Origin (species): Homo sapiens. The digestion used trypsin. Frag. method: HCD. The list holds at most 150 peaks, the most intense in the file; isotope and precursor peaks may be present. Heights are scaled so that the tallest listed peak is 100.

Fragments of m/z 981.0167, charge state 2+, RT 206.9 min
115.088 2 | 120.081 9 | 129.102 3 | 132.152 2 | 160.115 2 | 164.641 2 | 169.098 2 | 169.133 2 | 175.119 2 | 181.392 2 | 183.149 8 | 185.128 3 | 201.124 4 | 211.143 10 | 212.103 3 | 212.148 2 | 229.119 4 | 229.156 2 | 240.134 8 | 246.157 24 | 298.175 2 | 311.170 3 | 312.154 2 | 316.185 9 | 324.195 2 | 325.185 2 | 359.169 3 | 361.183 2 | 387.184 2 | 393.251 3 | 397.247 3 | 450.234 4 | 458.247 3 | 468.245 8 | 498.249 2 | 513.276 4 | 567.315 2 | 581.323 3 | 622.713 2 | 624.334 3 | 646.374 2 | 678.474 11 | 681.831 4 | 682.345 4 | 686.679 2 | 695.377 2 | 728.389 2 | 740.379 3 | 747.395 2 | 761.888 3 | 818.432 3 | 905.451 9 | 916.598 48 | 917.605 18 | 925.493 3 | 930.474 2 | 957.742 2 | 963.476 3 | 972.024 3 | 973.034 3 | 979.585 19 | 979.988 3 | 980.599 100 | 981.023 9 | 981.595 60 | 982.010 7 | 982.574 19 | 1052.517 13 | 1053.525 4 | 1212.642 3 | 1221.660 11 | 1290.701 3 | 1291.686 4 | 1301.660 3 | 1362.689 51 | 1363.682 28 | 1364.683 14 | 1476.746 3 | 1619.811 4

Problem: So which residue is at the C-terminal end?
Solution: Residue: arginine (R).

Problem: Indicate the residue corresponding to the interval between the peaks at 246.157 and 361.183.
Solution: Difference 115.026, in line with asparagine (N) with deamidation (residue mass 115.027).

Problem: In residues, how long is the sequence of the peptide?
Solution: 18 residues.

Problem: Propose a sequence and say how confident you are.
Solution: EVLGSLPNVFSALC(+57.02)LN(+0.98)AR
Match confidence: firm, 99%

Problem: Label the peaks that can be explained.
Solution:
m/z 175.119: y1+
m/z 246.157: y2+
m/z 361.183: y3+
m/z 747.395: y6+
m/z 818.432: y7+
m/z 905.451: y8+
m/z 1052.517: y9+
m/z 1362.689: y12+
m/z 1619.811: y15+
m/z 229.119: b2+
m/z 324.195: b3-H2O+
m/z 468.245: b5-H2O+
m/z 581.323: b6-H2O+
m/z 201.124: a2+
m/z 972.024: p-H2O++
m/z 298.175: internal SLP
m/z 311.170: internal PNV
m/z 325.185: internal LPN
m/z 458.247: internal ALC(+57.02)L
m/z 120.081: Imm-F
m/z 1053.525: y9+ isotope
m/z 1363.682: y12+ isotope
m/z 1364.683: y12+ 2nd isotope

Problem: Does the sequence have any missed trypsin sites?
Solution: Zero.